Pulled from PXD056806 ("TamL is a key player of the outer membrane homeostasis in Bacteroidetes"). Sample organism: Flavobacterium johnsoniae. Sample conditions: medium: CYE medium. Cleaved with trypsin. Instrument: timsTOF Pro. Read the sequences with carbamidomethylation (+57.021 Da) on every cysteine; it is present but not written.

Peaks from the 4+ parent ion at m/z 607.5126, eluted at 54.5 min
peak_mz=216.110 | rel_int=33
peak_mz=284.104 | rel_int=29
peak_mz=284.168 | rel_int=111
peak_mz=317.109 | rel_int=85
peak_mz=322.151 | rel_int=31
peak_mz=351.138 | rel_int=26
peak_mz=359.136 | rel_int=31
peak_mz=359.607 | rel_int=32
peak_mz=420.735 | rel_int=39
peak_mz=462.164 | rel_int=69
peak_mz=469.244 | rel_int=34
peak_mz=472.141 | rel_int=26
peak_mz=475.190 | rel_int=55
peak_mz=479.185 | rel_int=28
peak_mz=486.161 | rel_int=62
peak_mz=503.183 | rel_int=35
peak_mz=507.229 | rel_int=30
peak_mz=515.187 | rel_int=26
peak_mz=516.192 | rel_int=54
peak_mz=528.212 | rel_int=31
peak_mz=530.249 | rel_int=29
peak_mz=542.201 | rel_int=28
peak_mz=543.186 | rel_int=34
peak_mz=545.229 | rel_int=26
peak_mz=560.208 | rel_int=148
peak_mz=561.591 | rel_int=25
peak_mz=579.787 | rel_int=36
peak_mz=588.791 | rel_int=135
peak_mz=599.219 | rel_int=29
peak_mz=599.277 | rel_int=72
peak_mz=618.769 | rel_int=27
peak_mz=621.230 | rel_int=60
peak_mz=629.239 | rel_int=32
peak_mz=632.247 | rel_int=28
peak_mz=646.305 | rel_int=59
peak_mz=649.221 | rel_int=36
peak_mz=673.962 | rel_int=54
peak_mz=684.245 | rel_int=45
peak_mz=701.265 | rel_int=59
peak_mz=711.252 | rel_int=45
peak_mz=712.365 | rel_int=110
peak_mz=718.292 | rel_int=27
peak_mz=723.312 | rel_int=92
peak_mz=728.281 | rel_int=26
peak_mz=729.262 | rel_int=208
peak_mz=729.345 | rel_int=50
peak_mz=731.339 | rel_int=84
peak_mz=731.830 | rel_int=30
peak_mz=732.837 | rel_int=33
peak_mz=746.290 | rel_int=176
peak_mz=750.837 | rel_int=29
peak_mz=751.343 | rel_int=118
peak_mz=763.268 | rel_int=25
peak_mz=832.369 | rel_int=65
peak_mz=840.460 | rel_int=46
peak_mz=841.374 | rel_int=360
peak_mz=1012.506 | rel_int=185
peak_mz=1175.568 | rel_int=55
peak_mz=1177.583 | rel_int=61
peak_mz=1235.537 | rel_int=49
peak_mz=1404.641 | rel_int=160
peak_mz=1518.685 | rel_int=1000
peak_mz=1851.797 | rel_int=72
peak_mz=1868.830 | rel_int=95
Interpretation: GWDSNWYGGNDYGDKLAEDHK
Conf.: very strong
Modified residues: none | Theoretical neutral mass: 2426.0200 Da | Backbone bonds with an ion: 12 of 20 | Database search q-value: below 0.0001 | Protein: Small ribosomal subunit protein uS3 (rpsC, A5FMZ4) | Location: 17-37 | Taxon: Flavobacterium johnsoniae | Precursor neutral mass: 2426.021 Da
Annotation:
peak_mz=216.110 | rel_int=33 | assignment=a2
peak_mz=284.104 | rel_int=29 | assignment=?
peak_mz=284.168 | rel_int=111 | assignment=y2
peak_mz=317.109 | rel_int=85 | assignment=internal-DSN
peak_mz=322.151 | rel_int=31 | assignment=?
peak_mz=351.138 | rel_int=26 | assignment=?
peak_mz=359.136 | rel_int=31 | assignment=b3
peak_mz=359.607 | rel_int=32 | assignment=?
peak_mz=420.735 | rel_int=39 | assignment=y7^2+
peak_mz=462.164 | rel_int=69 | assignment=?
peak_mz=469.244 | rel_int=34 | assignment=y8-H2O^2+
peak_mz=472.141 | rel_int=26 | assignment=?
peak_mz=475.190 | rel_int=55 | assignment=?
peak_mz=479.185 | rel_int=28 | assignment=?
peak_mz=486.161 | rel_int=62 | assignment=?
peak_mz=503.183 | rel_int=35 | assignment=?
peak_mz=507.229 | rel_int=30 | assignment=?
peak_mz=515.187 | rel_int=26 | assignment=?
peak_mz=516.192 | rel_int=54 | assignment=?
peak_mz=528.212 | rel_int=31 | assignment=?
peak_mz=530.249 | rel_int=29 | assignment=?
peak_mz=542.201 | rel_int=28 | assignment=b5-H2O
peak_mz=543.186 | rel_int=34 | assignment=b5-NH3
peak_mz=545.229 | rel_int=26 | assignment=?
peak_mz=560.208 | rel_int=148 | assignment=b5
peak_mz=561.591 | rel_int=25 | assignment=?
peak_mz=579.787 | rel_int=36 | assignment=?
peak_mz=588.791 | rel_int=135 | assignment=?
peak_mz=599.219 | rel_int=29 | assignment=?
peak_mz=599.277 | rel_int=72 | assignment=y5
peak_mz=618.769 | rel_int=27 | assignment=?
peak_mz=621.230 | rel_int=60 | assignment=?
peak_mz=629.239 | rel_int=32 | assignment=?
peak_mz=632.247 | rel_int=28 | assignment=?
peak_mz=646.305 | rel_int=59 | assignment=?
peak_mz=649.221 | rel_int=36 | assignment=?
peak_mz=673.962 | rel_int=54 | assignment=?
peak_mz=684.245 | rel_int=45 | assignment=?
peak_mz=701.265 | rel_int=59 | assignment=?
peak_mz=711.252 | rel_int=45 | assignment=?
peak_mz=712.365 | rel_int=110 | assignment=y6
peak_mz=718.292 | rel_int=27 | assignment=a6
peak_mz=723.312 | rel_int=92 | assignment=?
peak_mz=728.281 | rel_int=26 | assignment=b6-H2O
peak_mz=729.262 | rel_int=208 | assignment=b6-NH3
peak_mz=729.345 | rel_int=50 | assignment=?
peak_mz=731.339 | rel_int=84 | assignment=y13^2+
peak_mz=731.830 | rel_int=30 | assignment=?
peak_mz=732.837 | rel_int=33 | assignment=?
peak_mz=746.290 | rel_int=176 | assignment=b6
peak_mz=750.837 | rel_int=29 | assignment=y14-H2O^2+
peak_mz=751.343 | rel_int=118 | assignment=y14-NH3^2+
peak_mz=763.268 | rel_int=25 | assignment=?
peak_mz=832.369 | rel_int=65 | assignment=y15-H2O^2+
peak_mz=840.460 | rel_int=46 | assignment=y7
peak_mz=841.374 | rel_int=360 | assignment=y15^2+
peak_mz=1012.506 | rel_int=185 | assignment=y9
peak_mz=1175.568 | rel_int=55 | assignment=y10
peak_mz=1177.583 | rel_int=61 | assignment=?
peak_mz=1235.537 | rel_int=49 | assignment=?
peak_mz=1404.641 | rel_int=160 | assignment=y12
peak_mz=1518.685 | rel_int=1000 | assignment=y14
peak_mz=1851.797 | rel_int=72 | assignment=?
peak_mz=1868.830 | rel_int=95 | assignment=?